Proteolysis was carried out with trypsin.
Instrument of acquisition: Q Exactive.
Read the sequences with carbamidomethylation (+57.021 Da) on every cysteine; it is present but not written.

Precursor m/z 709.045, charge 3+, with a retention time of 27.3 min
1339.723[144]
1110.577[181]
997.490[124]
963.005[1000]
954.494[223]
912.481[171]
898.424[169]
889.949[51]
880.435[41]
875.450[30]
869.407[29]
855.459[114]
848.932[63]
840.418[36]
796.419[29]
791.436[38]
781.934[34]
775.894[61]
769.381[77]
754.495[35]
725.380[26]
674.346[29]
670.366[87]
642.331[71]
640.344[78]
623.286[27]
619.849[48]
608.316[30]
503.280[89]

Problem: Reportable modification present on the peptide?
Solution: No modifications to list.

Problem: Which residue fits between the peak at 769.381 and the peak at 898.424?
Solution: The two peaks differ by 129.043; this matches glutamate (E), residue mass 129.043.

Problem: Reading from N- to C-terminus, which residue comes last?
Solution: Lysine (K).

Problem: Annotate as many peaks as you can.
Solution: {"y5": 503.280, "y6": 640.344, "y7": 769.381, "y8": 898.424, "y9": 997.490, "y10": 1110.577, "y11++": 619.849, "y12": 1339.723, "y12++": 670.366, "y15++": 855.459, "y16++": 912.481, "y17++": 963.005, "b15++": 840.418, "y14-H2O++": 781.934, "y17-NH3++": 954.494}

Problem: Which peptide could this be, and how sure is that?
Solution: TVTNEQLTKLVEEHGAVEK
Assignment confidence: confident, 99%
Next best: none found

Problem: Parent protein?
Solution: Small ribosomal subunit protein cS22 (PSRP2, Q8VYM4), residues 86 to 104 (other genes whose proteins hold it: 2).

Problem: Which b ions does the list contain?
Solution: b15.